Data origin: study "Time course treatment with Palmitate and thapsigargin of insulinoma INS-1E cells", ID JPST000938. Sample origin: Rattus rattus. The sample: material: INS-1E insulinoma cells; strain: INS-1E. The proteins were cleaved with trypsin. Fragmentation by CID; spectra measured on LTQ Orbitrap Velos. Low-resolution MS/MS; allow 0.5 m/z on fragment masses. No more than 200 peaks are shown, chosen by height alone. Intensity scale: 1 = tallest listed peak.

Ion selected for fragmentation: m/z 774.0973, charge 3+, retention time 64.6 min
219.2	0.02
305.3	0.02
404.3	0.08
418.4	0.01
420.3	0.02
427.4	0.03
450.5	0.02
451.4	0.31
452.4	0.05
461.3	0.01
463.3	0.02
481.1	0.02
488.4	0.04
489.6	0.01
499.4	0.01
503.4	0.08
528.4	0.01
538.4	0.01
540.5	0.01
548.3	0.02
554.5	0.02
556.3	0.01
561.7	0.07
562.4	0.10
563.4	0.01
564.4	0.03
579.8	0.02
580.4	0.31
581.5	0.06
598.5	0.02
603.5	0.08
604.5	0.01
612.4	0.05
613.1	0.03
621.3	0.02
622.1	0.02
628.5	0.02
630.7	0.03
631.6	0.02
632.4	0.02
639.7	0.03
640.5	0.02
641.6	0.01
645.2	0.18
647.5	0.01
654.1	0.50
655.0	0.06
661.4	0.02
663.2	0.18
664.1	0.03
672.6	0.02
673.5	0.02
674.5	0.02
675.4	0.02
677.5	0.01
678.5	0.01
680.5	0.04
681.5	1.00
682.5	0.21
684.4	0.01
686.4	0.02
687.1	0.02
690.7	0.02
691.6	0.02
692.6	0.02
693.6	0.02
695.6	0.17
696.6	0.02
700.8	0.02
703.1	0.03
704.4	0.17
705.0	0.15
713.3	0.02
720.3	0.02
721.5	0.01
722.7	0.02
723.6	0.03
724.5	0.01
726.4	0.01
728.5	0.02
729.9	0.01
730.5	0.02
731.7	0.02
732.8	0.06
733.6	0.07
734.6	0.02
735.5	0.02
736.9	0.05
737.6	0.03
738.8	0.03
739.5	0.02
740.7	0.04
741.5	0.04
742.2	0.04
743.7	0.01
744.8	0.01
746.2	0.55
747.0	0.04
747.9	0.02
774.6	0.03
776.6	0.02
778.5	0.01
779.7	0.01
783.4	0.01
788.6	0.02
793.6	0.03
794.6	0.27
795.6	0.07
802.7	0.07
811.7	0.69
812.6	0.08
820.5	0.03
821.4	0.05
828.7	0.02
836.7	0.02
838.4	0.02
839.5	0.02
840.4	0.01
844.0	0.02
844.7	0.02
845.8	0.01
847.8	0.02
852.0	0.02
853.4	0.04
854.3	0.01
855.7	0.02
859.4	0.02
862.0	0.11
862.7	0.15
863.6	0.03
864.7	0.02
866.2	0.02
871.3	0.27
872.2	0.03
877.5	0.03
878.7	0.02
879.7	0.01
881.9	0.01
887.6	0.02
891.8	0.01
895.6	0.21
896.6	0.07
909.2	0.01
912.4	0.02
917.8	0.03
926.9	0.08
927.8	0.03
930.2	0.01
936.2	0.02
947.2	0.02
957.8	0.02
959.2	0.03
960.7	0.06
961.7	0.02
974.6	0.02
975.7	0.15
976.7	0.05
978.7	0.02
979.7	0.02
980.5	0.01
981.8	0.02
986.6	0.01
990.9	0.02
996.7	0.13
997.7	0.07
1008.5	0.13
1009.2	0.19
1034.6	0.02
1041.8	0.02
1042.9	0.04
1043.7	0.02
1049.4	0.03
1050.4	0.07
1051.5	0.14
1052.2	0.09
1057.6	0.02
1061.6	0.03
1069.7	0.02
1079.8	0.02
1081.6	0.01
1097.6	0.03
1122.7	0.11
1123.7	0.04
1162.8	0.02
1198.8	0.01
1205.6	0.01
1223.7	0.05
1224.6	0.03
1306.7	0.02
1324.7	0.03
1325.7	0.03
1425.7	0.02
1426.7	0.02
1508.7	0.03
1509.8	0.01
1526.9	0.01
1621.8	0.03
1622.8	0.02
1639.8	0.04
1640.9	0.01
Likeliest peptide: [+304.2054]-VVTEEIM[+15.9949]TTTTITEK[+304.2054]
Match probability: 99%
Close rivals: n/a
Modified residues: an iTRAQ 8-plex tag on the N-terminus, oxidation on M7 and an iTRAQ 8-plex tag on K15
Calculated mass: 2319.2705 Da
Precursor mass error: -0.2 ppm
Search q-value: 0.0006
Observed mass: 2319.270 Da
Order not shown by the fragments: T3-E4, E5-I6
Peak labels: y(1) (451.4) | y(2) (580.4) | y(3) (681.5) | y(4) (794.6) | y(5) (895.6) | y(6) (996.7) | y(14)²⁺ (959.2) | b(1) (404.3) | b(2) (503.4) | b(4) (733.6) | b(6) (975.7) | b(7) (1122.7) | b(8) (1223.7) | b(8)²⁺ (612.4) | b(9) (1324.7) | b(9)²⁺ (663.2) | b(12)²⁺ (820.5) | b(13)²⁺ (871.3) | y(4)-H2O (776.6) | y(6)-NH3 (979.7) | b(8)-H2O²⁺ (603.5) | b(9)-H2O²⁺ (654.1) | b(10)-H2O²⁺ (704.4) | b(12)-H2O²⁺ (811.7) | b(13)-H2O²⁺ (862.0) | y(1) iso1 (452.4) | y(2) iso1 (581.5) | y(3) iso1 (682.5) | b(4) iso1 (734.6) | y(4) iso1 (795.6) | y(5) iso1 (896.6) | b(6) iso1 (976.7) | y(6)-NH3 iso1 (980.5) | y(6) iso1 (997.7) | b(7) iso1 (1123.7) | b(8) iso1 (1224.6) | b(9) iso1 (1325.7)